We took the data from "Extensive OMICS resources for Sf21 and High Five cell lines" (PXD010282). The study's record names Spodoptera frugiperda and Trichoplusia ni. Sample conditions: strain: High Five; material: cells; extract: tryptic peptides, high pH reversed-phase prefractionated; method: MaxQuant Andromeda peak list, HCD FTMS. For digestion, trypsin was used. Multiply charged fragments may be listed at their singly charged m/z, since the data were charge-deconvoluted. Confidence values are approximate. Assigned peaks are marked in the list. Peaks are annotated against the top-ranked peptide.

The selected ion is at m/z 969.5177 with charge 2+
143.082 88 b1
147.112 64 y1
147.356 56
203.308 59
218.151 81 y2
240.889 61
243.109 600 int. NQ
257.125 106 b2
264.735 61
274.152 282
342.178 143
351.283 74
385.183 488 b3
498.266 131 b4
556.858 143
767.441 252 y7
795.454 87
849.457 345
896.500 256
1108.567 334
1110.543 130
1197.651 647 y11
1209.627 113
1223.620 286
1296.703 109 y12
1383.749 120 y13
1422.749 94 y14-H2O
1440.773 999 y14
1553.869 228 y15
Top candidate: [Carbamyl]-VNQIGSVTESIDAHLLAK
Estimated probability: 90%
Elemental formula: C83H140N24O29 | Calculated mass: 1937.0218 Da | Intensity explained: 62% | Measured neutral mass: 1937.021 Da | Order taken from the database: T8-I11, D12-L16